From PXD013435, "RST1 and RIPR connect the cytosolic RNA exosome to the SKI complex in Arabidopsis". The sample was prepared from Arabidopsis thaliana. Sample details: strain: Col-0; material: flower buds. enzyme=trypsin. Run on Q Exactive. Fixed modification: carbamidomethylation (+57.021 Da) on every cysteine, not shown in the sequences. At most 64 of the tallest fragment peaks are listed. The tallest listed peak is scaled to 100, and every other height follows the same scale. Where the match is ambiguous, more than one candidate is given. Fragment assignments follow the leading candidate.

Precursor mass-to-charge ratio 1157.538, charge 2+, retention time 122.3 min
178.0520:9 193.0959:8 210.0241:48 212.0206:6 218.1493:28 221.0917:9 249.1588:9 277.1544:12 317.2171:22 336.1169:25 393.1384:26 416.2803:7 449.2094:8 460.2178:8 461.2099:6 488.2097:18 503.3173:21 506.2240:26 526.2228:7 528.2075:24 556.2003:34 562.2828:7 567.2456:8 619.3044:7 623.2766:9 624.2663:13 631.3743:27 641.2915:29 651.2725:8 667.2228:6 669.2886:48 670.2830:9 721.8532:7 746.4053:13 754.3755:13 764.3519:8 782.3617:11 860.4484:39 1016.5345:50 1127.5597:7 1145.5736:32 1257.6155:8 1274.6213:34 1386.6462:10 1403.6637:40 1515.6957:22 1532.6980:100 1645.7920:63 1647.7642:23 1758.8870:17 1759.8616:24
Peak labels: 218.1493 y2 +AK; 317.2171 y3 +V; 416.2803 y4 +V; 503.3173 y5 +S; 631.3743 y6 +Q; 746.4053 y7 +D; 860.4484 y8 +N; 1016.5345 y10 +GV; 1145.5736 y11 +E; 1274.6213 y12 +E; 1403.6637 y13 +E; 1532.6980 y14 +E; 1645.7920 y15 +I; 1758.8870 y16 +L; 221.0917 b2 +GY; 393.1384 b4 +GD; 556.2003 b5 +Y; 669.2886 b6 +L; 782.3617 b7 +I; 1127.5597 y11-18; 1386.6462 y13-17; 1515.6957 y14-17; 651.2725 b6-18; 764.3519 b7-18; 193.0959 a2; 528.2075 a5; 641.2915 a6; 754.3755 a7; 249.1588 internal YL-28; 277.1544 internal YL; 336.1169 internal YGD
Candidates, best first:
#1 GYGDYLIEEEEGVNDQSVVAK - 0.99
PTMs: none | Elemental formula: C100H152N24O39 | Calculated monoisotopic mass: 2313.0649 Da | Cleavages seen: 16 of 20 | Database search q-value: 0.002 | Precursor neutral mass: 2313.061 Da | Order taken from the database: G1-Y2, G3-D4, G12-V13, A20-K21